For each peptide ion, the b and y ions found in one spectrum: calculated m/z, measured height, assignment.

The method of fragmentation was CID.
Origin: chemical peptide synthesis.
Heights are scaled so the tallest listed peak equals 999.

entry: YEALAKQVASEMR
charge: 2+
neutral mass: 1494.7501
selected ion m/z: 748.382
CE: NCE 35
      m/z        RA annotation
-----------------------------
  293.113       154        b2
  306.159       307        y2
  364.150       359        b3
  410.703        26      y7²⁺
  435.202       192        y3
  452.250        13      b8²⁺
  474.750       115      y8²⁺
  477.234        64        b4
  487.769        13      b9²⁺
  510.269        77      y9²⁺
  522.234       243        y4
  531.285        51     b10²⁺
  548.271       128        b5
  566.811       192     y10²⁺
  593.271       435        y5
  595.806        26     b11²⁺
  602.329       999     y11²⁺
  661.326        77     b12²⁺
  666.851       141     y12²⁺
  676.366        64        b6
  692.340       512        y6
  804.425       179        b7
  820.398       909        y7
  903.493       115        b8
  948.493       819        y8
  974.531       230        b9
 1019.530       807        y9
 1061.563        26       b10
 1132.614       128       y10
 1190.605       179       b11
 1203.651       115       y11
 1321.646        51       b12
 1332.694        26       y12
$$$$

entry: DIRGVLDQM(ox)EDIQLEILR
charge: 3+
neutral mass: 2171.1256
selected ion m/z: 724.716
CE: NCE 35
      m/z        RA annotation
-----------------------------
  229.118        30        b2
  271.158        20      b5²⁺
  288.203       170        y2
  322.211        10      y5²⁺
  327.700        20      b6²⁺
  385.219       100        b3
  386.240        30      y6²⁺
  401.287       330        y3
  442.782        90      y7²⁺
  449.243        50      b8²⁺
  500.295        40      y8²⁺
  522.761       280      b9²⁺
  530.330       490        y4
  541.309       200        b5
  564.817        20      y9²⁺
  587.282       160     b10²⁺
  638.334       340     y10²⁺
  643.414       599        y5
  644.796       470     b11²⁺
  654.393       300        b6
  701.338       659     b12²⁺
  702.364       460     y11²⁺
  759.877       150     y12²⁺
  765.367       519     b13²⁺
  769.420       170        b7
  771.472       629        y6
  816.419        80     y13²⁺
  821.909       669     b14²⁺
  865.953        30     y14²⁺
  884.556       230        y7
  886.430       579     b15²⁺
  894.464        80     y15²⁺
  897.479       999        b8
  942.972       539     b16²⁺
  972.515       140     y16²⁺
  999.583       609        y8
 1029.057        30     y17²⁺
 1044.514        80        b9
 1128.626       140        y9
 1173.557        50       b10
 1275.661        30       y10
 1288.584        60       b11
 1401.668        40       b12
$$$$

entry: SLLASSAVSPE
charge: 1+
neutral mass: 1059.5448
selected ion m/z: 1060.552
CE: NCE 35
      m/z        RA annotation
-----------------------------
  385.245        10        b4
  472.277        31        b5
  559.309        31        b6
  589.283        21        y6
  630.346        93        b7
  676.315        31        y7
  729.414       484        b8
  747.352        21        y8
  816.446       999        b9
  860.436        31        y9
  913.499        62       b10
$$$$

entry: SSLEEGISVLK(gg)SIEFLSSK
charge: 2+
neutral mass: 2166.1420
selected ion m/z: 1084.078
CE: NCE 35
      m/z        RA annotation
-----------------------------
  321.177        70        y3
  417.198        40        b4
  434.261        80        y4
  546.241        30        b5
  581.329       260        y5
  603.262        70        b6
  629.338        20     b11²⁺
  633.359        10     y10²⁺
  672.854        10     b12²⁺
  682.893        10     y11²⁺
  710.372       290        y6
  716.346       130        b7
  726.409        20     y12²⁺
  782.951        20     y13²⁺
  803.378        70        b8
  811.462        90     y14²⁺
  823.456       170        y7
  867.451        70     b15²⁺
  875.983        80     y15²⁺
  902.447        70        b9
  910.488       829        y8
  940.504       130     y16²⁺
  997.046       200     y17²⁺
 1011.026        10     b18²⁺
 1015.531        80       b10
 1040.562        20     y18²⁺
 1152.626       579        y9
 1257.668       200       b11
 1265.710       749       y10
 1344.701        30       b12
 1364.778       270       y11
 1451.810       999       y12
 1457.785        70       b13
 1564.895        90       y13
 1586.827        90       b14
 1621.916       230       y14
 1733.896        80       b15
 1750.958        60       y15
 1846.980       140       b16
 1880.001        10       y16
 1934.012        30       b17
$$$$

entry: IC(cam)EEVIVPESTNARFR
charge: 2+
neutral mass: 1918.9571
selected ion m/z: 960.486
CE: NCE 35
      m/z        RA annotation
-----------------------------
  274.122        16        b2
  322.187        31        y2
  403.165        62        b3
  478.288        16        y3
  490.749        78      y8²⁺
  532.207       156        b4
  539.275       234      y9²⁺
  549.326        31        y4
  588.810       140     y10²⁺
  631.276       312        b5
  645.352       172     y11²⁺
  663.369        16        y5
  694.886       780     y12²⁺
  744.360       203        b6
  759.407       718     y13²⁺
  764.416       109        y6
  799.896        31     b14²⁺
  823.928       140     y14²⁺
  843.428       140        b7
  851.448       500        y7
  903.944       109     y15²⁺
  940.481        47        b8
 1069.523        62        b9
 1077.544       999        y9
 1176.612       265       y10
 1289.696       156       y11
 1371.646        78       b12
 1388.765        16       y12
 1598.784        47       b14
 1745.853        94       b15
$$$$

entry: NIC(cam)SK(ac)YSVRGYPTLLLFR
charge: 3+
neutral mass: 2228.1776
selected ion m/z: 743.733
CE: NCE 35
      m/z        RA annotation
-----------------------------
  228.134        10        b2
  388.165        20        b3
  430.274        50      y7²⁺
  435.271        10        y3
  548.355        10        y4
  575.787        20      b9²⁺
  604.298        50     b10²⁺
  618.367        40     y10²⁺
  645.302        10        b5
  661.440        20        y5
  667.901       150     y11²⁺
  685.830       140     b11²⁺
  711.417        60     y12²⁺
  734.356        40     b12²⁺
  762.487        10        y6
  792.948        80     y13²⁺
  808.366        10        b6
  841.422        10     b14²⁺
  859.540       260        y7
  878.001        30     y14²⁺
  897.964        10     b15²⁺
  921.517       200     y15²⁺
  954.506        10     b16²⁺
 1001.533       999     y16²⁺
 1079.625        20        y9
 1370.652        20       b11
$$$$

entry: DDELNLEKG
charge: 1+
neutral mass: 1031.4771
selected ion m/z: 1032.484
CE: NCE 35
      m/z        RA annotation
-----------------------------
  333.177        30        y3
  360.104       130        b3
  446.261       150        y4
  473.188       180        b4
  560.304       230        y5
  587.231       260        b5
  673.388       270        y6
  700.315       769        b6
  802.430       999        y7
  829.357       490        b7
  917.457       639        y8
  957.452       120        b8
$$$$

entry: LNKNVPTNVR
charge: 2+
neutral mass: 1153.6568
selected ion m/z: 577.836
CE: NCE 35
      m/z        RA annotation
-----------------------------
  175.119        10        y1
  228.134        30        b2
  274.187        10        y2
  356.229        50        b3
  388.230        10        y3
  464.272       450      y8²⁺
  470.272       120        b4
  489.278        20        y4
  521.294       120      y9²⁺
  569.341       999        b5
  586.331       909        y5
  685.399       260        y6
  799.442       609        y7
  927.537        60        y8
  980.552        20        b9
$$$$

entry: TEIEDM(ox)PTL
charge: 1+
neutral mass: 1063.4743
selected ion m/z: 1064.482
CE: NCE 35
      m/z        RA annotation
-----------------------------
  330.202        90        y3
  473.224        30        b4
  477.238       190        y4
  588.251        70        b5
  592.265       110        y5
  721.307        70        y6
  735.287       999        b6
  832.339        50        b7
  834.391       579        y7
  933.387       290        b8
$$$$

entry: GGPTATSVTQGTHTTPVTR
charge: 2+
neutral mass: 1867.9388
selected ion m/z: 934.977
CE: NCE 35
      m/z        RA annotation
-----------------------------
  384.188        90        b5
  472.288       959        y4
  573.336       330        y5
  599.812        30     y11²⁺
  671.336        40        b8
  674.383       390        y6
  692.863        90     y13²⁺
  743.386       230     y14²⁺
  772.384        80        b9
  811.442       539        y7
  829.429        20     y16²⁺
  847.921        30     b18²⁺
  877.955       639     y17²⁺
  900.442        90       b10
  912.490       340        y8
  957.464        40       b11
  969.511       879        y9
 1097.570       639       y10
 1195.570       340       b13
 1198.617       999       y11
 1296.618       320       b14
 1297.686       380       y12
 1384.718       290       y13
 1397.666       949       b15
 1485.766       470       y14
 1556.803        30       y15
 1593.787        30       b17
$$$$